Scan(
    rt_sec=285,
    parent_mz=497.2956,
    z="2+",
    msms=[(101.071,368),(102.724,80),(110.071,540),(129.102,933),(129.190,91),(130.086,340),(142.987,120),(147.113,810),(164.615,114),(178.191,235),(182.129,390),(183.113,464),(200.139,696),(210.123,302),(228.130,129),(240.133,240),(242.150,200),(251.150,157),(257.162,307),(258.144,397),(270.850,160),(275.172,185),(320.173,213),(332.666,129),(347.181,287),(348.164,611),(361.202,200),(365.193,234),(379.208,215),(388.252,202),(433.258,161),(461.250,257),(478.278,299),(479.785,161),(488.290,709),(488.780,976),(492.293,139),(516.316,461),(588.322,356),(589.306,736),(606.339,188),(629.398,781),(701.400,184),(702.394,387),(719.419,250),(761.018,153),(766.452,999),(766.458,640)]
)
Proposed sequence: LNHLQIQK
Confidence in the match: tentative
Other candidates: LNLHQIQK (speculative)
The peaks leave doubt about the order of one residue pair.
Precursor neutral mass: 992.577 Da
Identified fragments, assuming the first:
p-NH3 2+: 488.780
y1-H2O: 129.102
y1: 147.113
y5: 629.398
b5-NH3: 589.306
p-H2O 2+: 488.290
a2: 200.139
y6: 766.458
b3-NH3: 348.164
Imm-H: 110.071
y4: 516.316
y2-NH3: 258.144
b6-NH3: 702.394
Imm-Q: 101.071
b5-H2O: 588.322
y1-NH3: 130.086
y2-H2O: 257.162
b2-H2O: 210.123
b4: 478.278
b3-H2O: 347.181
b4-NH3: 461.250
b6: 719.419
b3: 365.193
int(HLQ): 379.208
y3: 388.252
int(LQ): 242.150
b5: 606.339
y2: 275.172
int(HL): 251.150
int(HLQI): 492.293

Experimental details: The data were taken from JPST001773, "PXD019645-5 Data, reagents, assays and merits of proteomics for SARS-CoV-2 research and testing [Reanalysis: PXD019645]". Enzyme used for proteolysis: trypsin. Instrument: Orbitrap Fusion Lumos.